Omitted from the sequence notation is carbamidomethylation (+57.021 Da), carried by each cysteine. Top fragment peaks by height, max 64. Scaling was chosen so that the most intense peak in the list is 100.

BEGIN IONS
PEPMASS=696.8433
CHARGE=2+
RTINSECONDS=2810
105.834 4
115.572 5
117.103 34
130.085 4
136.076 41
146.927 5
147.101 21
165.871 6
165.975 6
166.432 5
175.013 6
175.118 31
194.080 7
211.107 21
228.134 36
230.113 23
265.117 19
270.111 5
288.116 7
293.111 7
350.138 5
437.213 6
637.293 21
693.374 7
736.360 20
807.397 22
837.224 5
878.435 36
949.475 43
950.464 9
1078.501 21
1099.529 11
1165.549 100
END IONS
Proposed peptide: VQSEAAAVAEFDR, 0.99
Theoretical neutral mass: 1391.6681 Da
Precursor mass error: +2.8 ppm
Precursor neutral mass: 1391.672 Da
Order not shown by the fragments: V1-Q2, S3-E4, A9-E10, F11-D12
Fragment annotation: y11 at 1165.549, y9 at 949.475, b2 at 228.134, y8 at 878.435, y1 at 175.118, y7 at 807.397, y5 at 637.293, b2-NH3 at 211.107, y6 at 736.360, int. SEA at 288.116, y3 at 437.213

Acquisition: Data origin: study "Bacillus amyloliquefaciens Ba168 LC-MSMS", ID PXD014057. The material is from Bacillus amyloliquefaciens. Experimental condition: strain: Ba168 (CGMCC 6462); material: culture supernatant proteins; medium: inorganic nitrogen medium (glucose, ammonium sulfate); time: 72 h; extract: ammonium sulfate precipitate, tryptic digest. Proteolysis was carried out with trypsin. Note that the instrument was Q Exactive.